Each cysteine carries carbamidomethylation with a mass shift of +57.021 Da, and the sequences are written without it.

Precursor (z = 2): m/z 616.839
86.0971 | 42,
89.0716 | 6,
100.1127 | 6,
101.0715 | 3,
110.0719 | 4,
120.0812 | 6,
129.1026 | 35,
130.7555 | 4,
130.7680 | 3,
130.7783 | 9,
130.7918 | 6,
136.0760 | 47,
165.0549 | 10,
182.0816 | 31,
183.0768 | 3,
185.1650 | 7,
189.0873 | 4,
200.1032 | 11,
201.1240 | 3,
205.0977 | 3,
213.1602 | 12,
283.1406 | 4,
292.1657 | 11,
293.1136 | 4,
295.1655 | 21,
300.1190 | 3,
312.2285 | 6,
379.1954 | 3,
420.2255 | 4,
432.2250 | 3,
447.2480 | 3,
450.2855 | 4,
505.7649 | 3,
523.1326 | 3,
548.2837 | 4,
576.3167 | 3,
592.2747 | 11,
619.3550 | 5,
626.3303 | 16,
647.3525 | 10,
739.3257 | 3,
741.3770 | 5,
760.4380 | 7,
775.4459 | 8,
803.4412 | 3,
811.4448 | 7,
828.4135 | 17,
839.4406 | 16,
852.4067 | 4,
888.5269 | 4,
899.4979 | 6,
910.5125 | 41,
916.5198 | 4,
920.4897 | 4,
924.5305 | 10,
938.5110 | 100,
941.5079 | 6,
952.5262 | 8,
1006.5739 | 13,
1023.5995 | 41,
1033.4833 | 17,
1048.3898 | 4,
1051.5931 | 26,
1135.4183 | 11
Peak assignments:
  86.0971 L/I immonium
  101.0715 Q immonium
  136.0760 Y immonium
  182.0816 y1
  185.1650 int. VI-CO
  213.1602 int. VI
  292.1657 b2
  295.1655 y2
  420.2255 b7(2+)
  619.3550 b5
  811.4448 a7
  839.4406 b7
  910.5125 a8
  938.5110 b8
  941.5079 y8
  1023.5995 a9
  1051.5931 b9
Proposed sequence: YKAKQGYVIY 99%
Chemical formula: C60H89N13O15 | Calculated mass: 1231.6601 Da | Matched intensity: 57% | Bond coverage: 5 of 9 | Protein: Large ribosomal subunit protein eL15 (RPL15, P61313) | Protein's organism: Homo sapiens | Measured neutral mass: 1231.663 Da | Order not fixed by the main ion series: Y1-K2, A3-Q5, G6-Y7

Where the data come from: Sample species: Homo sapiens. Was there a digestion step? No, the peptides were measured without protease treatment. Spectrometer: Q Exactive HF.